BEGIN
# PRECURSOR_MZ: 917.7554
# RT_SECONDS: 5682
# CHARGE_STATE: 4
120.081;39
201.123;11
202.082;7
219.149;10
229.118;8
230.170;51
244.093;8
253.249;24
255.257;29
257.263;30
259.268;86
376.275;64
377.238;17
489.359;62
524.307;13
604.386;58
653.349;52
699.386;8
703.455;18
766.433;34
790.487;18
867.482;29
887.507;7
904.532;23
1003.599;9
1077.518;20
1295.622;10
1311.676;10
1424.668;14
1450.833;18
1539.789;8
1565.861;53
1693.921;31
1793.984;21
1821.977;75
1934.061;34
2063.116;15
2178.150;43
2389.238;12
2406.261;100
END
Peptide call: [TMT6plex]-FFELTPEK[TMT6plex]NQQLQDLDLFVNSVDLK[TMT6plex]
Estimated probability: 45%
Other candidates: [TMT6plex]-FFEITPEK[TMT6plex]NQQLQDLDIFVNSVDIK[TMT6plex], 45%
The sequence fits with Ile and with Leu.
Precursor neutral mass: 3666.992 Da
Fragment matches (first sequence):
- y1, 376.275
- y2, 489.359
- y3, 604.386
- y4, 703.455
- y5, 790.487
- y6, 904.532
- y7, 1003.599
- b1, 377.238
- b2, 524.307
- b3, 653.349
- b4, 766.433
- b5, 867.482
- b8, 1450.833
- y6-NH3, 887.507
- int DL-CO, 201.123
- int NS, 202.082
- int DL, 229.118
- int QD, 244.093
- immonium F, 120.081
- cleaved tag, 230.170

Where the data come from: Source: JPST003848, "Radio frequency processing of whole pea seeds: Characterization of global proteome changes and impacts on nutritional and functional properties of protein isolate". Biological source: Lathyrus oleraceus subsp. oleraceus. Experimental condition: material: seed protein isolate. The digestion used trypsin. The instrument was Q Exactive.